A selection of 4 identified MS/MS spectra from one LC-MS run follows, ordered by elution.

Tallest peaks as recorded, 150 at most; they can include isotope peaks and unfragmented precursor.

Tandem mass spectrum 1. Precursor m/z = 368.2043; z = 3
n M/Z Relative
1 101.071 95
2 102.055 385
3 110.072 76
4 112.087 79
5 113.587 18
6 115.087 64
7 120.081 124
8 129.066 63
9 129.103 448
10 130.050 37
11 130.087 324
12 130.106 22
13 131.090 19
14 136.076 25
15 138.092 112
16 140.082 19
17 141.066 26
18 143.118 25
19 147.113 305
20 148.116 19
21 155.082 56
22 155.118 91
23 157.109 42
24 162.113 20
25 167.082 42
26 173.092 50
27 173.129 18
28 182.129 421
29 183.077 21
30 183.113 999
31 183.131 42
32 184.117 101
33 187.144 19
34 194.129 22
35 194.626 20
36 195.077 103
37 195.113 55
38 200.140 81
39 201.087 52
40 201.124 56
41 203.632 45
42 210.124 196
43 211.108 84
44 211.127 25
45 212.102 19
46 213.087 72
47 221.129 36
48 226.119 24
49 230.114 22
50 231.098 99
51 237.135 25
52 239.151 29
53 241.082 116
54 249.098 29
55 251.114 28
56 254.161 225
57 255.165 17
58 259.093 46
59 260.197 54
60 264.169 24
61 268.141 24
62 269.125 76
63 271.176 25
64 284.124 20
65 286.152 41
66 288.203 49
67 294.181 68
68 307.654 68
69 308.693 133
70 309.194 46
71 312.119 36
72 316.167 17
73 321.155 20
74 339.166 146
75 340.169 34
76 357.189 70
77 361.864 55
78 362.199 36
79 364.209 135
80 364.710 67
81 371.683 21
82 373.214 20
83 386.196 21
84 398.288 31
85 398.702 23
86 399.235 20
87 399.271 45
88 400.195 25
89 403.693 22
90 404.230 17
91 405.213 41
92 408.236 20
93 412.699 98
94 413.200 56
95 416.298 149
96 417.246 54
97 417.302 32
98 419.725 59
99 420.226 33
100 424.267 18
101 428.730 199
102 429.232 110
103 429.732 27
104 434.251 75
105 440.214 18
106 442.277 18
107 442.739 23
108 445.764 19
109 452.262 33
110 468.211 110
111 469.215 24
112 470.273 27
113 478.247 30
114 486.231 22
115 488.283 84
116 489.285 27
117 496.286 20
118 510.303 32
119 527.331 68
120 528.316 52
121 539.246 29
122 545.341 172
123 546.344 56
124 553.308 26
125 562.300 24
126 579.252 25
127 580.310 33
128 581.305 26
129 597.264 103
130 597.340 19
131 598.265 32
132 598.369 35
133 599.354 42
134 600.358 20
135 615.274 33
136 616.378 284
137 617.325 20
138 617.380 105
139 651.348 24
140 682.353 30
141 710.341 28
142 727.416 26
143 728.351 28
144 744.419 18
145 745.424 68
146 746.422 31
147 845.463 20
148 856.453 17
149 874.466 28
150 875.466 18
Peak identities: a1+ = 101.071, imm(E) = 102.055, imm(R-NH3) = 112.087, y1-H2O+ = 129.103, y1-NH3+ = 130.087, y1-H2O+ 13C = 130.106, y1-NH3+ 13C = 131.090, y1+ = 147.113, y1+ 13C = 148.116, a2+ = 200.140, b2-H2O+ = 210.124, b2-NH3+ = 211.108, b2-H2O+ 13C = 211.127, y2+ = 260.197, y4-H2O++ = 264.169, y5++ = 308.693, y5++ 13C = 309.194, b3-H2O+ = 339.166, b3-H2O+ 13C = 340.169, int(AER) = 357.189, precursor-H2O+++ = 361.864, precursor-H2O+++ 13C = 362.199, y6-H2O++ = 364.209, y6-H2O++ 13C = 364.710, y6++ = 373.214, y3-H2O+ = 398.288, int(ERL) = 399.235, y3-NH3+ = 399.271, b7-H2O++ = 412.699, b7-H2O++ 13C = 413.200, y3+ = 416.298, y3+ 13C = 417.302, y7-H2O++ = 428.730, y7-H2O++ 13C = 429.232, y7-H2O++ 13C2 = 429.732, b4-H2O+ = 468.211, b4-H2O+ 13C = 469.215, int(AERL) = 470.273, b8++ = 478.247, int(EAER) = 486.231, y4-H2O+ = 527.331, y4-NH3+ = 528.316, b5-H2O+ = 539.246, y4+ = 545.341, y4+ 13C = 546.344, y5-H2O+ = 598.369, y5-NH3+ = 599.354, y5-NH3+ 13C = 600.358, y5+ = 616.378, y5+ 13C = 617.380, y6-H2O+ = 727.416, y6+ = 745.424, y6+ 13C = 746.422, y7-H2O+ = 856.453, y7+ = 874.466, y7+ 13C = 875.466
Top hit: QVEEAERLK selected as M+1
Match probability: 90%
Alternatives: none in contention
Share of listed intensity explained: 48%

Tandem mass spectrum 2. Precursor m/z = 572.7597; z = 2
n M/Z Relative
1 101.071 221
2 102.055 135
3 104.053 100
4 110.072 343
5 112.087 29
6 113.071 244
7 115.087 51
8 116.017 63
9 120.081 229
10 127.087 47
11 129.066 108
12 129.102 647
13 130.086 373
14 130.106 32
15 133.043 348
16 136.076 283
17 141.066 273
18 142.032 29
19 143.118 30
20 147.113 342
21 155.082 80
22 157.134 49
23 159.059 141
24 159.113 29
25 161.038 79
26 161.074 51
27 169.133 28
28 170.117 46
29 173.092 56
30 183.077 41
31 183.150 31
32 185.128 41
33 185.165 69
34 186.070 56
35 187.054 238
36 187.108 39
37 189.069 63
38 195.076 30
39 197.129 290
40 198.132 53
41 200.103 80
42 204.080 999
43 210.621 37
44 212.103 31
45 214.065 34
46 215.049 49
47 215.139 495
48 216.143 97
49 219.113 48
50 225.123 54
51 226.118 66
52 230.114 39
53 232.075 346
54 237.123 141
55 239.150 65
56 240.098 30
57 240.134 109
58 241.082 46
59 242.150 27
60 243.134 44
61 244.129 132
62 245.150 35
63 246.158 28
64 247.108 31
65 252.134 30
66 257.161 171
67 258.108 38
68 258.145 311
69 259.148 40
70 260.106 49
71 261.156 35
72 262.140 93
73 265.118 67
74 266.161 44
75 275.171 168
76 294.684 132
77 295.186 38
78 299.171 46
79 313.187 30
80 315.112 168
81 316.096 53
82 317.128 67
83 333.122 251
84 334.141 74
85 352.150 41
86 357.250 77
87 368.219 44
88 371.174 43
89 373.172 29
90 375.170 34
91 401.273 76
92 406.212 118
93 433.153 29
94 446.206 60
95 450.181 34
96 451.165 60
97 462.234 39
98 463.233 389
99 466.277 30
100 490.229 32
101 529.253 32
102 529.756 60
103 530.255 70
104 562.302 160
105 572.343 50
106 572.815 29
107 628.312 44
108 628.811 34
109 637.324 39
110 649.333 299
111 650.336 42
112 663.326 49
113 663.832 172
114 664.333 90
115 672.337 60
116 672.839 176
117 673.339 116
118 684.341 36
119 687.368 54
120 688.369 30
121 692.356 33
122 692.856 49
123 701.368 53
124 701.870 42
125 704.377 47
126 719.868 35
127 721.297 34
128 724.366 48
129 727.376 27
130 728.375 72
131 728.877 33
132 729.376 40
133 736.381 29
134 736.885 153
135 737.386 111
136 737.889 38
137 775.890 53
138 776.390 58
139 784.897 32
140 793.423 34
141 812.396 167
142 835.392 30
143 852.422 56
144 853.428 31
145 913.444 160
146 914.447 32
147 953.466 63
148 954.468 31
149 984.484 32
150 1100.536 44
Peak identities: imm(Q) = 101.071, imm(M) = 104.053, y1-H2O+ = 129.102, y1-NH3+ = 130.086, y1-H2O+ 13C = 130.106, a1+ = 133.043, imm(Y) = 136.076, y1+ = 147.113, a2+ = 204.080, b2-H2O+ = 214.065, int(SVG-H2O) = 226.118, b2+ = 232.075, int(SVG) = 244.129, y2-H2O+ = 257.161, y2-NH3+ = 258.145, y2-NH3+ 13C = 259.148, y2+ = 275.171, b3-H2O+ = 315.112, int(GMQ) = 317.128, b3+ = 333.122, int(TYS-H2O) = 334.141, int(TYS) = 352.150, int(SVGM) = 375.170, y3+ = 406.212, y4-NH3+ = 446.206, y4+ = 463.233, y5+ = 562.302, y6+ = 649.333, y6+ 13C = 650.336, b7-H2O+ = 721.297, y7+ = 812.396, y8+ = 913.444, y8+ 13C = 914.447, y9+ = 984.484
Top hit: C(+57.02)ATYSVGMQK
Match probability: 99%
Alternatives: none in contention
Share of listed intensity explained: 45% | Protein: Rhophilin-2 (Rhpn2, Q8BWR8)

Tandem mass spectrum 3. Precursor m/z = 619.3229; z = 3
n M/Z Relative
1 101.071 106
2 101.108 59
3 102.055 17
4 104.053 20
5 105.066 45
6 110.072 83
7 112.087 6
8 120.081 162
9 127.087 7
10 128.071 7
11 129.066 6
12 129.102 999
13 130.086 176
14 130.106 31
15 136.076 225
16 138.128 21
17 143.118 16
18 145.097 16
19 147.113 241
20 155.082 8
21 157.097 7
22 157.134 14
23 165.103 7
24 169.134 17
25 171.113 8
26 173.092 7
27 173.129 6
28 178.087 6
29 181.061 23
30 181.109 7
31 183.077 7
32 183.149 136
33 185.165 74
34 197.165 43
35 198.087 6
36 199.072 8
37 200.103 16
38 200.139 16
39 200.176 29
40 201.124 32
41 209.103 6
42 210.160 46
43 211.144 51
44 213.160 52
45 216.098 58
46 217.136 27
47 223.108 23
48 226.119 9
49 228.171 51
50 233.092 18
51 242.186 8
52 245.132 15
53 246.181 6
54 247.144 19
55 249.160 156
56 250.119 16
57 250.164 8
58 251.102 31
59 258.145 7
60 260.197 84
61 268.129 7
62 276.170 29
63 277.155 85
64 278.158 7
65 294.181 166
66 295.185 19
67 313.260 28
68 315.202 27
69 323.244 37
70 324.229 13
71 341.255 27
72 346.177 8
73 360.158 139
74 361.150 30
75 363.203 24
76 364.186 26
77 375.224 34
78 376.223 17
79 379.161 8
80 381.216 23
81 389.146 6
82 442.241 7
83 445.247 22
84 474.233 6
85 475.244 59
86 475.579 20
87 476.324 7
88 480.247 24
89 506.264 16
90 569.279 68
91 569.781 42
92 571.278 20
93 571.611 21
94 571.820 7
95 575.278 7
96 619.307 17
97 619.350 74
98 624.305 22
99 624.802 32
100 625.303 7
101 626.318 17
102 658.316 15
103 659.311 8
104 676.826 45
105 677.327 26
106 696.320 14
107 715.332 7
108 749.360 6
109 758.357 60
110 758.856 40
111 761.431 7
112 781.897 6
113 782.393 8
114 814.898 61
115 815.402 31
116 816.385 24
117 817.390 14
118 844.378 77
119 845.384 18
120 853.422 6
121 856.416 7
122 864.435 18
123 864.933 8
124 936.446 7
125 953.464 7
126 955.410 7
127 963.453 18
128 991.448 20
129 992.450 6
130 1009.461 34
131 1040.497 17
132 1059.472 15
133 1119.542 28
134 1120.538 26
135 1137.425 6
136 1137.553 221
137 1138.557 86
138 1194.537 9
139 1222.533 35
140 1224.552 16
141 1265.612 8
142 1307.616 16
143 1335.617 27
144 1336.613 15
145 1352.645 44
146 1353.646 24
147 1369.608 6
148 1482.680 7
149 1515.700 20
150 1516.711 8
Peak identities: imm(Q) = 101.071, a1+ = 101.108, imm(E) = 102.055, imm(R-NH3) = 112.087, imm(F) = 120.081, y1-H2O+ = 129.102, y1-NH3+ = 130.086, y1-H2O+ 13C = 130.106, imm(Y) = 136.076, y1+ = 147.113, int(VI-CO) = 185.165, int(SQ-H2O) = 198.087, a2+ = 200.176, b2-H2O+ = 210.160, b2-NH3+ = 211.144, int(VI) = 213.160, int(SQ) = 216.098, int(YS-CO) = 223.108, int(QP) = 226.119, b2+ = 228.171, int(YS-H2O) = 233.092, int(YS) = 251.102, y2-H2O+ = 276.170, y2-NH3+ = 277.155, y2-NH3+ 13C = 278.158, y2+ = 294.181, y2+ 13C = 295.185, a3+ = 313.260, b3-H2O+ = 323.244, b3-NH3+ = 324.229, b3+ = 341.255, int(IYS-H2O) = 346.177, int(YSQ-H2O) = 361.150, int(IYS) = 364.186, int(VIY) = 376.223, int(YSQ) = 379.161, int(PSTR) = 442.241, int(TRSE) = 474.233, y4+ = 480.247, y10++ = 569.279, y10++ 13C = 569.781, b10-H2O++ = 571.820, y11-H2O++ = 624.305, y11-NH3++ = 624.802, y11-NH3++ 13C = 625.303, int(PSTRSE) = 658.316, y12++ = 676.826, y12++ 13C = 677.327, y6+ = 696.320, y13++ = 758.357, y13++ 13C = 758.856, b14++ = 781.897, b14++ 13C = 782.393, y14++ = 814.898, y14++ 13C = 815.402, y15++ = 864.435, y15++ 13C = 864.933, y8-NH3+ = 936.446, y8+ = 953.464, y9+ = 1040.497, y10-H2O+ = 1119.542, y10-H2O+ 13C = 1120.538, y10+ = 1137.553, y10+ 13C = 1138.557, y11+ = 1265.612, y12-NH3+ = 1335.617, y12-NH3+ 13C = 1336.613, y12+ = 1352.645, y12+ 13C = 1353.646, y13+ = 1515.700, y13+ 13C = 1516.711
Top hit: KVIYSQPSTRSEGEFK
Match probability: 99%
Alternatives: none in contention
Share of listed intensity explained: 69% | Protein: Junctional adhesion molecule A (F11r, O88792)

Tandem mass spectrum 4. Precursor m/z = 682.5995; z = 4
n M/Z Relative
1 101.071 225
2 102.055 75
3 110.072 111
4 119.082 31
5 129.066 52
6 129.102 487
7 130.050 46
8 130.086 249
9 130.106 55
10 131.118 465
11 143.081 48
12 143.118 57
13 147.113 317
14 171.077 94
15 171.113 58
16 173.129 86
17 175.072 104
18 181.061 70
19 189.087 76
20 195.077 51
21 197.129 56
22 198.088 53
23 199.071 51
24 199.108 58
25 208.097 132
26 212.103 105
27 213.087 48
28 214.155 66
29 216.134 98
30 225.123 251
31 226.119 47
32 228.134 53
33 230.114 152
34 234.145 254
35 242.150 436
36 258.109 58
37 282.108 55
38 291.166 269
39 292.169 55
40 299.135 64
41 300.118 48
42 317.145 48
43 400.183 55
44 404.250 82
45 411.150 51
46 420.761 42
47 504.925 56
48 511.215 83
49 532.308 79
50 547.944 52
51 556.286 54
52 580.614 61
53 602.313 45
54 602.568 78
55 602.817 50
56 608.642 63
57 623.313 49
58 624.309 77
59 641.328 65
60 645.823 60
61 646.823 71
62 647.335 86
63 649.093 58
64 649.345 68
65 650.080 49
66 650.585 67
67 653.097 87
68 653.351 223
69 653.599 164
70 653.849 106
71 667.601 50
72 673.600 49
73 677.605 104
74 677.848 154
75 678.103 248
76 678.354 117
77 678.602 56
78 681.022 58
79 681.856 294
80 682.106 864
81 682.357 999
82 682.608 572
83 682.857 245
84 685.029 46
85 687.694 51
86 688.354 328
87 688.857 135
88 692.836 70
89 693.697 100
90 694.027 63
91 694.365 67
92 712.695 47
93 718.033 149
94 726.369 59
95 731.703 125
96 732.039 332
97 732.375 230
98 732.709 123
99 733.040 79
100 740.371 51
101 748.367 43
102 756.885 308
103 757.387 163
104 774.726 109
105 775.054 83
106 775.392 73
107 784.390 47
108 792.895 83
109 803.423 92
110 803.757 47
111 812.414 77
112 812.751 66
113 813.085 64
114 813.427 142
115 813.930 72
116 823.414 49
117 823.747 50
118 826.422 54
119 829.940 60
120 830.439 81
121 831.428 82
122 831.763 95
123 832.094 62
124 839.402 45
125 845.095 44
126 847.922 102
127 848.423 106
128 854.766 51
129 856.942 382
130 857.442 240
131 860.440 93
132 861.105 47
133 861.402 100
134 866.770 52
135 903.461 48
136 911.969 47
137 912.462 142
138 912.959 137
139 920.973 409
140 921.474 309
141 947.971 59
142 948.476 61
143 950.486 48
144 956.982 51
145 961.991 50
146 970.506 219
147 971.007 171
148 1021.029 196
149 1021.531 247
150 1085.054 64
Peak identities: imm(Q) = 101.071, imm(E) = 102.055, imm(H) = 110.072, y1-H2O+ = 129.102, y1-NH3+ = 130.086, y1-H2O+ 13C = 130.106, y1+ = 147.113, a2+ = 214.155, b2-NH3+ = 225.123, b2+ = 242.150, int(STQ-H2O) = 299.135, int(STQ) = 317.145, y14+++ = 504.925, y18+++ = 647.335, precursor-H2O++++ = 678.103, precursor-H2O++++ 13C = 678.354, precursor-H2O++++ 13C2 = 678.602, y13++ = 688.354, y13++ 13C = 688.857, y14-NH3++ = 748.367, y14++ = 756.885, y14++ 13C = 757.387, y15++ = 813.427, y15++ 13C = 813.930, y16++ = 856.942, y16++ 13C = 857.442, y8+ = 903.461, y17-H2O++ = 911.969, y17-NH3++ = 912.462, y17-NH3++ 13C = 912.959, y17++ = 920.973, y17++ 13C = 921.474, y18-NH3++ = 961.991, y18++ = 970.506, y18++ 13C = 971.007, y19++ = 1021.029, y19++ 13C = 1021.531, y20++ = 1085.054
Top hit: LQESTQTVQSLHGSTRALGNSNRDK
Match probability: 90%
Alternatives: none in contention
Share of listed intensity explained: 36% | Protein: Serine/threonine-protein kinase MRCK beta (Cdc42bpb, Q7TT50)

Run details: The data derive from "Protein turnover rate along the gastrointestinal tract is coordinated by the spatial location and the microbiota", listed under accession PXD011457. The sample is from Mus musculus. Conditions of this sample: fraction: SAX fraction pH 11. Protein digestion was performed with trypsin. Fragmentation was carried out by HCD.